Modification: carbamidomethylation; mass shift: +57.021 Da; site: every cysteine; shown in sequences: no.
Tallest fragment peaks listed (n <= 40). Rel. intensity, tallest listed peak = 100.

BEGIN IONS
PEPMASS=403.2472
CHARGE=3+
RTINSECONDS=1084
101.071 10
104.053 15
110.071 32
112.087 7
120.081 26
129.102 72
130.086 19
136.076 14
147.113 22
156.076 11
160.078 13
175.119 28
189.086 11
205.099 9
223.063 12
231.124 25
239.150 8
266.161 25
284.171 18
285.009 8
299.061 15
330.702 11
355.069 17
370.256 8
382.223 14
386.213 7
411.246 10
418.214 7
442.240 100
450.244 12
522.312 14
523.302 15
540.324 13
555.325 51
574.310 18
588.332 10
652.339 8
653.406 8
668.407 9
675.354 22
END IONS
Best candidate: RAVDLIQKHK [almost certain]
Modified residues: none; Formula: C53H94N18O14; Theoretical neutral mass: 1206.7197 Da; Mass error: +0.1 ppm; Explained intensity: 55%; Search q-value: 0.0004; Source protein: Flap endonuclease 1 (FEN1, P39748); Protein's organism: Homo sapiens; Precursor neutral mass: 1206.720 Da
Labelled peaks: 101.071 [Q immonium] | 110.071 [H immonium] | 112.087 [R-NH3 immonium] | 129.102 [y1-H2O] | 130.086 [y1-NH3] | 147.113 [y1] | 266.161 [y2-H2O] | 284.171 [y2] | 442.240 [b4] | 522.312 [b9-H2O^2] | 523.302 [y4-NH3] | 540.324 [y4] | 555.325 [b5] | 653.406 [y5] | 668.407 [b6]

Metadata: Material from Homo sapiens was analysed. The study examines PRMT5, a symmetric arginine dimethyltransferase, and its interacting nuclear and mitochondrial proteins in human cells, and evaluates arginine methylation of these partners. Protein cleavage by trypsin. How were the spectra acquired? On Orbitrap Exploris 240, using HCD.